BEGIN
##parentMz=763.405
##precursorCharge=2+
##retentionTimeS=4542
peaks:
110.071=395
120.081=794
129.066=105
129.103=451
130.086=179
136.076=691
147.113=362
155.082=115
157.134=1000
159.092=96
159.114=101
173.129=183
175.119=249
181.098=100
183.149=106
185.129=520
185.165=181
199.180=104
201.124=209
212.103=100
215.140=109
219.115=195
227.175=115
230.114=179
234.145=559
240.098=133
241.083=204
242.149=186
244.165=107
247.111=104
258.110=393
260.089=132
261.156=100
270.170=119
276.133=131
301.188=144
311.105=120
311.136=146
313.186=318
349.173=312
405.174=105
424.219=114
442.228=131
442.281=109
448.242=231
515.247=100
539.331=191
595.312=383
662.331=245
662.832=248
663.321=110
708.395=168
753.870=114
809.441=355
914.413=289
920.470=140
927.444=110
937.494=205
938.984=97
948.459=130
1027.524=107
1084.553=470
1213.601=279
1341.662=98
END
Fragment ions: 147.113 y1 +K, 234.145 y2 +S, 349.173 y3 +D, 448.242 y4 +V, 595.312 y5 +F, 708.395 y6 +L, 809.441 y7 +T, 937.494 y8 +Q, 1084.553 y9 +F, 1213.601 y10 +E, 1341.662 y11 +Q, 185.129 b2 +AI, 313.186 b3 +Q, 442.228 b4 +E, 129.103 y1-18, 130.086 y1-17, 920.470 y8-17, 662.331 y11-18^2, 662.832 y11-17^2, 424.219 b4-18, 157.134 a2, 212.103 internal-QT-18, 215.140 internal-TL, 230.114 internal-QT, 240.098 internal-QE-18, 242.149 internal-IQ, 258.110 internal-QE, 276.133 internal-FQ, 405.174 internal-QEF, 120.081 immonium F
Peptide matches:
1. AIQEFQTLFVDSK, 0.99
Molecular formula: C70H108N16O22; Monoisotopic mass: 1524.7824 Da; Share of listed intensity explained: 62%; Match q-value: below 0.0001; Source protein: Acyl-coenzyme A thioesterase THEM4 (Them4, Q3UUI3); Measured neutral mass: 1524.795 Da; Residues whose order the peaks leave open: A1-I2

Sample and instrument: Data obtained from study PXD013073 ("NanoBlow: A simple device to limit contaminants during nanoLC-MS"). This one is from Mus musculus. The sample: material: brain tryptic digest; dose: 100 ng peptide injected. The proteins had been digested by trypsin. The instrument was Q Exactive, and the fragmentation method was HCD.